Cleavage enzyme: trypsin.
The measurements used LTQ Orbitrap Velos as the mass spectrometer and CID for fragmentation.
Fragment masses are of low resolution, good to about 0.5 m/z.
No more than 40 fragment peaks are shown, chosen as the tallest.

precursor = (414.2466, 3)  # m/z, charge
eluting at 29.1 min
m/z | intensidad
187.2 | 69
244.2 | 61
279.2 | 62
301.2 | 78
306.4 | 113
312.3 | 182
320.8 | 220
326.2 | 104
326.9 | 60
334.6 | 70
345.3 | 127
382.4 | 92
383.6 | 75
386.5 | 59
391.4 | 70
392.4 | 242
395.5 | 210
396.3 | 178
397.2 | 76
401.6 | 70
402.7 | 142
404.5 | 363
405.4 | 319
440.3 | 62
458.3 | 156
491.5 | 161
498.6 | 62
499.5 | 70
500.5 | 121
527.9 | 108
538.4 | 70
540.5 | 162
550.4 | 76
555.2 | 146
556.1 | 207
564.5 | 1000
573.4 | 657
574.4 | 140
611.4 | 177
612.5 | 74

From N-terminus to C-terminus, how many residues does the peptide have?
Residue count: 11.

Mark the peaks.
y2	244.2
y3	345.3
b7^2+	392.4
y4	458.3
b9^2+	499.5
y9^2+	500.5
y10^2+	564.5
y5	573.4
y5 M+1	574.4

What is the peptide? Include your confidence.
IKQQGLDITPK
Certainty: 0.99

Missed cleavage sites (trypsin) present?
Yes; the enzyme missed 1, after K2.

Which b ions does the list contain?
b7 and b9.

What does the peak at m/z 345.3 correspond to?
m/z 345.3 corresponds to y3, i.e. the last 3 residues (TPK), charge 1+.